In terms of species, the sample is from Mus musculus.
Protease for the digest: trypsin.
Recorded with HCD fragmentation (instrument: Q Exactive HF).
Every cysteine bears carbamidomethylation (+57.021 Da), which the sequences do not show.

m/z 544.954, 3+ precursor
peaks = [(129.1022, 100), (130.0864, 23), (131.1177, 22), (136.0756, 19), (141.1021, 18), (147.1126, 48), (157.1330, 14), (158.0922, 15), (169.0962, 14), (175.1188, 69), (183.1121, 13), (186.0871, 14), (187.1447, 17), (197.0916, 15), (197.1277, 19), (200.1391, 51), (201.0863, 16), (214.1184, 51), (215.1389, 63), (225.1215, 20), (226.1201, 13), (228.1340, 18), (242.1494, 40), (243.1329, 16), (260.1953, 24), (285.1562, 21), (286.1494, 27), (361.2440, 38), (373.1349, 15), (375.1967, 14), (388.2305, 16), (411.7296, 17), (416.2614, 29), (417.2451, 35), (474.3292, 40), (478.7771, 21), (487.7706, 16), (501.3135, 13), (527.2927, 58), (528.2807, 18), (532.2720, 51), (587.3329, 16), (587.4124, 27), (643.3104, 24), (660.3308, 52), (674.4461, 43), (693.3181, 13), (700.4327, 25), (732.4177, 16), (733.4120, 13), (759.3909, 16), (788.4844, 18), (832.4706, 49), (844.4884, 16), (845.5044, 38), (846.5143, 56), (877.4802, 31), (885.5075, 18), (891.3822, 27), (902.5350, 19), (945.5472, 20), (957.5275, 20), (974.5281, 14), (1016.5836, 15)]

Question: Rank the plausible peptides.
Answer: VNAESTENNSLLTIK (confident, 99%)

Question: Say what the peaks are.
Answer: 129.1022 is y1-H2O+, 130.0864 is y1-NH3+, 147.1126 is y1+, 197.0916 is b2-NH3+, 214.1184 is b2+, 260.1953 is y2+, 285.1562 is b3+, 361.2440 is y3+, 474.3292 is y4+, 587.4124 is y5+, 674.4461 is y6+, 788.4844 is y7+, 885.5075 is y8-NH3+, 902.5350 is y8+